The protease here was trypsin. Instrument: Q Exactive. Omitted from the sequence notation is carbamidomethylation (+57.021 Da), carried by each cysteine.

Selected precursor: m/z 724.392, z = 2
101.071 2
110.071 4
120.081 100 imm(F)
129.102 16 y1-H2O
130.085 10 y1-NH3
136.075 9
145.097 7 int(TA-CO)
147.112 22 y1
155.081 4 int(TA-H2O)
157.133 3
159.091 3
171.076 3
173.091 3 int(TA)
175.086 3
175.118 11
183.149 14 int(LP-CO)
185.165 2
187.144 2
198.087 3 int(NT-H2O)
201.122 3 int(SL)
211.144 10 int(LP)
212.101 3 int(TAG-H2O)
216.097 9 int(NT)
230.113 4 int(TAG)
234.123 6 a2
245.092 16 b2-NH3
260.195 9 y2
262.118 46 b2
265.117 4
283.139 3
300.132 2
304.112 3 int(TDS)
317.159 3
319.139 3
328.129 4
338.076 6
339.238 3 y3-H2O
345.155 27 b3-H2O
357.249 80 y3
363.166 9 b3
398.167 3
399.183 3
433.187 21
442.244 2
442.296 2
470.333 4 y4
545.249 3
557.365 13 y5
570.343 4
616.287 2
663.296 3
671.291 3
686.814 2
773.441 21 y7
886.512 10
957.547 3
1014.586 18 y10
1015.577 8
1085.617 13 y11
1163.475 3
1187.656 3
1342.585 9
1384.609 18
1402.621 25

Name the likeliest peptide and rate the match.
FNTAGAITDSLPLK
Estimated probability: 0.99

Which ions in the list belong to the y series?
y1, y2, y3, y4, y5, y7, y10 and y11.

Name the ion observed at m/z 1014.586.
It is y10 at m/z 1014.586: the last 10 residues (GAITDSLPLK), charge 1+.

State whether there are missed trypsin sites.
No, none.

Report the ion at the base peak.
You are looking at imm(F) at m/z 120.081, which corresponds to the immonium ion of phenylalanine.